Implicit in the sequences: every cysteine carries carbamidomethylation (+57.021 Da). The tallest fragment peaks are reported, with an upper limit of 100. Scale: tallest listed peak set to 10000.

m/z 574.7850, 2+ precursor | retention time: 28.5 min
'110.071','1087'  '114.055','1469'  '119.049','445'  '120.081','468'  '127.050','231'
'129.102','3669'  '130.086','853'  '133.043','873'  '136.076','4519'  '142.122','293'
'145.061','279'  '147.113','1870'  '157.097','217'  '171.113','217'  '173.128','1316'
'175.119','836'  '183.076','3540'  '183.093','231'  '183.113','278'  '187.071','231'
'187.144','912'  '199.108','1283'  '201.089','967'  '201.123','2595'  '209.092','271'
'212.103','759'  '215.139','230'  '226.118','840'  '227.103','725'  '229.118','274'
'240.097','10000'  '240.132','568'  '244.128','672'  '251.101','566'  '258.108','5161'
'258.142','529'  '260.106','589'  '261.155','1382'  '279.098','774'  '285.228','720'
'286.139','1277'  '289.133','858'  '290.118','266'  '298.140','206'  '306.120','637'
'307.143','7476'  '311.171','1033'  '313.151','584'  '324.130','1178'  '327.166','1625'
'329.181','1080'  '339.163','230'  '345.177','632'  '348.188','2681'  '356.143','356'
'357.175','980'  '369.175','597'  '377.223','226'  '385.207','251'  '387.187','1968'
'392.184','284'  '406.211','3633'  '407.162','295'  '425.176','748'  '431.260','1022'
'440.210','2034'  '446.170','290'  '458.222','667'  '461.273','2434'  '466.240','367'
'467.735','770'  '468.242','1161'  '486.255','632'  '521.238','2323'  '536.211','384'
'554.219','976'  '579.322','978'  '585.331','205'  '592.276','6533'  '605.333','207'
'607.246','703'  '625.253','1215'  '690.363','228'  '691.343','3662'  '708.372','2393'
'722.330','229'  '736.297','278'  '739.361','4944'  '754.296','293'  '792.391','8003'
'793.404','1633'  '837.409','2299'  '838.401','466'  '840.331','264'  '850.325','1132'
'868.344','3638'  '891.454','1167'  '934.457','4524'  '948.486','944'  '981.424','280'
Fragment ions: 240.10 b3-H2O, 792.39 y7, 307.14 y2, 592.28 y5, 258.11 b3, 129.10 y1-H2O, 691.34 y6, 406.21 y3, 183.08 b2-H2O, 201.12 int. VT, 521.24 y4, 440.21 b5-H2O, 387.19 int. TVAD, 147.11 y1, 114.06 b1, 173.13 int. VT-CO, 286.14 int. VAD, 891.45 y8, 329.18 a4, 357.18 b4, 201.09 b2, 948.49 y9, 133.04 immonium C(cam), 289.13 y2-H2O, 130.09 y1-NH3, 226.12 int. SGV-H2O, 244.13 int. SGV, 458.22 b5, 345.18 int. SGVT, 260.11 int. VC, 446.17 int. ADVC, 145.06 int. SG, 183.11 int. VT-H2O, 290.12 y2-NH3, 385.21 int. VADV, 127.05 int. SG-H2O, 339.16 b4-H2O, 157.10 int. GV, 171.11 int. VA
What it could be:
- [Acetyl]-ASGVTVADVCK, high
Calculated monoisotopic mass: 1147.5543 Da | Explained intensity: 57% | Backbone bonds with an ion: 10 of 10 | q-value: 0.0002 | Protein match: Cofilin/actin-depolymerizing factor homolog (725718, A0A7M7H478) | Position in protein: 2-12 | Species: Apis mellifera | Precursor neutral mass: 1147.555 Da | Order not shown by the fragments: none
Likely also present: GEHTEAEGGIYDISNK, charge 3, m/z 573.93; its peaks: 187.07 b2, 261.16 y2, 324.13 b3, 348.19 y3, 425.18 b4, 461.27 y4, 554.22 b5, 625.25 b6, 739.36 y6, 754.30 b7, 868.34 b9, 981.42 b10

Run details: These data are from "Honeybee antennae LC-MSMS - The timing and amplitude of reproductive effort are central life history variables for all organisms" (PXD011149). Derived from Apis mellifera. Proteins were proteolysed with trypsin. Run on Q Exactive.